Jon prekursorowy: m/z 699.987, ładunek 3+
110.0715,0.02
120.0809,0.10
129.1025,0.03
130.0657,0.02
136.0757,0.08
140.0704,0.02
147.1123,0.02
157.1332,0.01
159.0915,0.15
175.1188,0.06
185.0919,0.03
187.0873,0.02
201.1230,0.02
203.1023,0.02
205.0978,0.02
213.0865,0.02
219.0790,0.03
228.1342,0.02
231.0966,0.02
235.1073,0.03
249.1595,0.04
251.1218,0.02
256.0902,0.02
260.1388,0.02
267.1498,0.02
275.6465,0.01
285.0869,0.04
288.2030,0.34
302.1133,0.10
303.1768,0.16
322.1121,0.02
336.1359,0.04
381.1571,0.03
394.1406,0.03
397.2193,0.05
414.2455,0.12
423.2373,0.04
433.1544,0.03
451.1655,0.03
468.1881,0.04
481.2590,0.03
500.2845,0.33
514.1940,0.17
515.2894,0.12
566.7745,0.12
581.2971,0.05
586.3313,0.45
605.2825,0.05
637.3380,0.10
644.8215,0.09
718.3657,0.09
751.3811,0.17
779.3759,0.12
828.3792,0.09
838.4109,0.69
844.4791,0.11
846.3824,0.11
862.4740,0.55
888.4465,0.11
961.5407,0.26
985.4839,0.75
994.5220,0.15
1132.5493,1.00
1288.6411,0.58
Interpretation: ETWDMFGVFFSNHPDLR
Chance of being right: 0.99
Mods: none | Chemical formula: C97H132N24O27S | Monoisotopic mass: 2096.9414 Da | Intensity explained: 62% | Bonds covered: 11 of 16 | Measured neutral mass: 2096.939 Da | Residues the ladder does not order: E1-T2, W3-M5, G7-V8, P14-D15
Annotated peaks: 110.07 imm. H | 120.08 imm. F | 159.09 imm. W | 175.12 y1+ | 203.10 a2+ | 205.10 int(FG) | 213.09 b2-H2O+ | 231.10 b2+ | 235.11 int(FS) | 288.20 y2+ | 302.11 int(WD) | 336.14 int(MFG) | 394.14 int(DMF) | 433.15 int(WDM) | 451.17 int(DMFG) | 500.28 y4+ | 514.19 b4-H2O+ | 566.77 y9++ | 637.34 y5+ | 644.82 y11++ | 718.37 y12++ | 751.38 y6+ | 838.41 y7+ | 985.48 y8+ | 1132.55 y9+ | 1288.64 y11+

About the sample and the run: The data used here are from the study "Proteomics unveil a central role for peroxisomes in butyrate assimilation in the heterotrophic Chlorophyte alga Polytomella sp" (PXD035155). Species sampled: Polytomella sp. SAG 198.80. Cleaved with trypsin. The instrument used was Q Exactive HF.